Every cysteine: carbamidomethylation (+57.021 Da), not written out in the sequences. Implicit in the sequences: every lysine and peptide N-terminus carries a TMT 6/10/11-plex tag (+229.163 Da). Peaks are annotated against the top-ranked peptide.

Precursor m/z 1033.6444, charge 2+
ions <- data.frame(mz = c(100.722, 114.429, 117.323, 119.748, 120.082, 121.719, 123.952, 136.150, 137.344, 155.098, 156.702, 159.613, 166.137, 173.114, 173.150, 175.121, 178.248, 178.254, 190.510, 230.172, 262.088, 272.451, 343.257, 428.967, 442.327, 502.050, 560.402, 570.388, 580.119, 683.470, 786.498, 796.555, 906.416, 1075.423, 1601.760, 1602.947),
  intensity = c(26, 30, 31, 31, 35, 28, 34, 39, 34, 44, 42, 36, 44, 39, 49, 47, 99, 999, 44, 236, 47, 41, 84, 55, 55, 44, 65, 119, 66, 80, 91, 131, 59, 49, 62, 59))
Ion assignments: 560.402 y3 | 786.498 y5 | 343.257 b1 | 442.327 b2 | 570.388 b3 | 683.470 b4 | 796.555 b5 | 230.172 cleaved tag
Peptide candidates: {"LVQLIIEQNPEALK": "near certain"}
Elemental formula: C89[13C]8H166N20[15N]2O26; Calculated monoisotopic mass: 2065.2553 Da; Explained intensity: 28%; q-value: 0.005; Source protein: Anti-sigma F factor (spoIIAB, B8FPM7); Location: 64-77; Precursor neutral mass: 2065.274 Da; Stretches of unproven order: I6-N9, P10-E11, A12-K14

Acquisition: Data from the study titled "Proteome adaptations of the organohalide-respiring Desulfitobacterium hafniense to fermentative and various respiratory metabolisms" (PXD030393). The sample is from Desulfitobacterium hafniense DCB-2. The sample: strain: DCB-2; material: cells; extract: OFF-Gel peptide fraction; fraction: 02. Proteins were cut into peptides with trypsin. Acquisition: HCD on Orbitrap Fusion Lumos.